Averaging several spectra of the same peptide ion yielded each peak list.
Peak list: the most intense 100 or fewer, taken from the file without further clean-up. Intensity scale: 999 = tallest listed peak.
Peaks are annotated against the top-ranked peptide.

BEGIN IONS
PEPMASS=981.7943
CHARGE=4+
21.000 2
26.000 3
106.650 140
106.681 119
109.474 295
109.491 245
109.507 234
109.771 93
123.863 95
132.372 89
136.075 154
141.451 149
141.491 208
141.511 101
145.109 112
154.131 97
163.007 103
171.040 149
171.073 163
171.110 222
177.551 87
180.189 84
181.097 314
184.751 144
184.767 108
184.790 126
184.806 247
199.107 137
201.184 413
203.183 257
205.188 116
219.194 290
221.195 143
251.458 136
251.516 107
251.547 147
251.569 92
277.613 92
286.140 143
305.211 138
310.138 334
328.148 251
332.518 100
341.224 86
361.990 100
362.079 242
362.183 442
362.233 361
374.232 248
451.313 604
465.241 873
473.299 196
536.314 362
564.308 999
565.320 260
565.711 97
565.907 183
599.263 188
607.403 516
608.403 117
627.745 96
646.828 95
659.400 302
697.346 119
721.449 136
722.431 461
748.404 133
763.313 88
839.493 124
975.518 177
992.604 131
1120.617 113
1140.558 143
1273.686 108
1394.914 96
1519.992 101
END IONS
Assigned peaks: Y immonium (136.075) | int. LGD (286.140) | tag ion (305.211) | int. EPT-H2O (310.138) | int. EPT (328.148) | y1 (451.313) | b1 (465.241) | a2 (536.314) | b2 (564.308) | b2 M+1 (565.320) | int. PTEVGD (599.263) | y3 (607.403) | y3 M+1 (608.403) | int. PK[iTRAQ8plex]E (659.400) | y4 (721.449) | b4 (748.404) | b6 (975.518)
Best hit: [iTRAQ8plex]-C[Carbamidomethyl]VPSLNLGDIPK[iTRAQ8plex]EPTYVPTEVGDINGVK[iTRAQ8plex] - 90%
PTMs: an iTRAQ 8-plex tag on the N-terminus, carbamidomethylation on C1, an iTRAQ 8-plex tag on K12 and an iTRAQ 8-plex tag on K28
Elemental formula: C154[13C]21H287N42[15N]3O53S
Theoretical neutral mass: 3923.1482 Da
Bonds covered: 7 of 27
From protein: Presequence protease 1, chloroplastic/mitochondrial (PREP1, Q9LJL3)
Residues whose order the peaks leave open: P3-S4, L5-N6, L7-I24, G26-V27

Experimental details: The sample comes from Arabidopsis thaliana. Tandem mass spectra were obtained by HCD.